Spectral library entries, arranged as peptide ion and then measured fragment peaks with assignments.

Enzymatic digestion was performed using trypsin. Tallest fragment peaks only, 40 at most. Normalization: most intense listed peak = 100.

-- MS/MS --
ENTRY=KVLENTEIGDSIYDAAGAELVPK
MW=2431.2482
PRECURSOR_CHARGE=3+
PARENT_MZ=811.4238
[120.081, 9]
[129.099, 31]
[136.076, 36] <Imm-Y>
[147.113, 13] <y1>
[174.158, 15]
[201.118, 10]
[226.148, 9]
[229.118, 10]
[244.165, 66] <y2>
[279.101, 11]
[343.236, 10] <y3>
[371.194, 9] <GAEL internal>
[628.291, 9]
[630.297, 12]
[633.820, 16]
[658.291, 20]
[676.303, 37]
[704.299, 100]
[713.421, 36] <y7>
[719.344, 12]
[722.306, 15]
[727.362, 9]
[747.344, 10]
[765.352, 14]
[784.464, 26] <y8>
[793.363, 12]
[814.410, 19]
[855.495, 18] <y9>
[901.501, 20]
[919.526, 11]
[927.516, 30] <b8>
[970.522, 27] <y10>
[1099.566, 16] <b10>
[1133.585, 32] <y11>
[1168.587, 41] <b11-H2O>
[1168.602, 10]
[1186.598, 47] <b11>
[1266.635, 16]
[1281.667, 10] <b12-H2O>
[1299.680, 18] <b12>
Probability correct: 0.99

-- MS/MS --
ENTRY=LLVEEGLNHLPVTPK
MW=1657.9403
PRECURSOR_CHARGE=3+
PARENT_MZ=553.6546
[120.081, 4]
[129.101, 13] <y1-H2O>
[147.110, 6] <y1>
[174.158, 4]
[185.161, 5]
[199.180, 35] <a2>
[201.120, 6]
[227.175, 16] <b2>
[231.098, 4]
[244.166, 27] <y2>
[326.212, 4]
[345.214, 6] <y3>
[390.200, 15]
[402.266, 5]
[408.210, 11]
[418.195, 17]
[436.205, 29]
[454.215, 16]
[464.200, 23]
[473.303, 9]
[482.210, 100]
[489.203, 4]
[507.216, 4]
[541.335, 17] <y5>
[654.420, 5] <y6>
[779.369, 6]
[791.478, 4] <y7>
[793.380, 5]
[864.457, 3]
[892.454, 13]
[905.521, 5] <y8>
[1075.629, 10] <y10>
[1171.613, 4]
[1186.657, 4] <y11-H2O>
[1189.626, 3]
[1204.670, 12] <y11>
[1315.699, 9] <y12-H2O>
[1333.711, 16] <y12>
[1432.781, 24] <y13>
[1545.867, 5] <y14>
Probability correct: 0.99

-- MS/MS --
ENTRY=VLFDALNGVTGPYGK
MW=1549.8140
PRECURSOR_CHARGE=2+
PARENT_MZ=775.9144
[120.081, 34] <Imm-F>
[129.102, 24] <y1-H2O>
[136.076, 9] <Imm-Y>
[157.133, 13]
[185.161, 69]
[204.134, 17] <y2>
[213.149, 53]
[230.114, 100]
[242.150, 18]
[263.103, 15] <FD internal>
[334.138, 19] <FDA internal>
[376.188, 10] <LFD internal>
[381.140, 10]
[399.194, 14]
[418.218, 10]
[447.224, 11] <y4-NH3>
[464.250, 20] <y4>
[494.224, 19]
[521.272, 36] <y5>
[546.287, 10] <b5>
[597.254, 11]
[622.320, 50] <y6>
[630.289, 16]
[639.310, 13]
[641.255, 18]
[649.298, 10]
[667.306, 13]
[676.299, 16]
[685.321, 15]
[695.313, 9]
[705.397, 24]
[713.323, 18]
[759.363, 9]
[778.409, 36] <y8>
[875.428, 11] <y9-NH3>
[892.452, 58] <y9>
[1005.535, 34] <y10>
[1076.575, 26] <y11>
[1191.601, 36] <y12>
[1338.668, 40] <y13>
Probability correct: 0.99